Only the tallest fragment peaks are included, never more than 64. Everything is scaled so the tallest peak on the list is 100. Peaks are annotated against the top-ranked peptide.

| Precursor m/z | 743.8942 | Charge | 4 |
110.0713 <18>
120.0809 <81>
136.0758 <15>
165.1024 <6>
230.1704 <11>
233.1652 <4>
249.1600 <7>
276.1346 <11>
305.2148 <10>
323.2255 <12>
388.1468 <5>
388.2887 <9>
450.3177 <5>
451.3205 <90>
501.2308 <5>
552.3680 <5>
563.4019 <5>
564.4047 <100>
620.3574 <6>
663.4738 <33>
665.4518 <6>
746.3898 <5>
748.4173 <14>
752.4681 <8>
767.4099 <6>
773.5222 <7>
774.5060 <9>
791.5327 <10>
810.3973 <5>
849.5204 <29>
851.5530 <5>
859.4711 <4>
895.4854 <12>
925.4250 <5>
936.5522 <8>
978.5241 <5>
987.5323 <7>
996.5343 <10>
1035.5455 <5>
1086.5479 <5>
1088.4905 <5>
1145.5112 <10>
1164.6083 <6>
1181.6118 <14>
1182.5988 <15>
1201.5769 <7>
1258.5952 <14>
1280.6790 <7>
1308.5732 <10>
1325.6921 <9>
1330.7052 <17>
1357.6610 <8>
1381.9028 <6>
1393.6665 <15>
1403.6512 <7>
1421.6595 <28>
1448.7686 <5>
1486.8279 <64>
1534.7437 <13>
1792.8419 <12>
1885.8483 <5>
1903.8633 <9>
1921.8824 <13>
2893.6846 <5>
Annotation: 451.3205 y1 +K(+304.21); 564.4047 y2 +L; 663.4738 y3 +V; 791.5327 y4 +Q; 1086.5479 b6; 1201.5769 b7 +D; 1258.5952 b8 +G; 1421.6595 b9 +Y; 1534.7437 b10 +I; 1792.8419 b13 +SNG; 1921.8824 b14 +E; 773.5222 y4-18; 774.5060 y4-17; 1357.6610 b9-64; 1403.6512 b9-18; 1903.8633 b14-18; 249.1600 a2; 1393.6665 a9; 276.1346 int FQ; 388.1468 int SNGE; 810.3973 int DM(+15.99)DK(+304.21); 120.0809 F immonium; 136.0758 Y immonium; 305.2148 tag ion
Leading candidate: IYDM(+15.99)DK(+304.21)DGYISNGELFQVLK(+304.21) (99%)
Modified residues: oxidation on M4, a TMTpro tag on K6 and a TMTpro tag on K20
Calculated monoisotopic mass: 2971.5498 Da
Error: -0.7 ppm
Explained intensity: 57%
Bonds covered: 11 of 19
Residues whose order the peaks leave open: I1-K6, S11-G13, L15-F16

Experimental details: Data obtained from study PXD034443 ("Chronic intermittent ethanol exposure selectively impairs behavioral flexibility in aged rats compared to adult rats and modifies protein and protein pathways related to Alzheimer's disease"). Origin (species): Rattus norvegicus. Experimental condition: material: hippocampus; time: young adult (8 weeks old at start); tmt mix: ethanol gavage and water gavage rats; fraction: 3. Cleaved with trypsin. Measured on Q Exactive HF.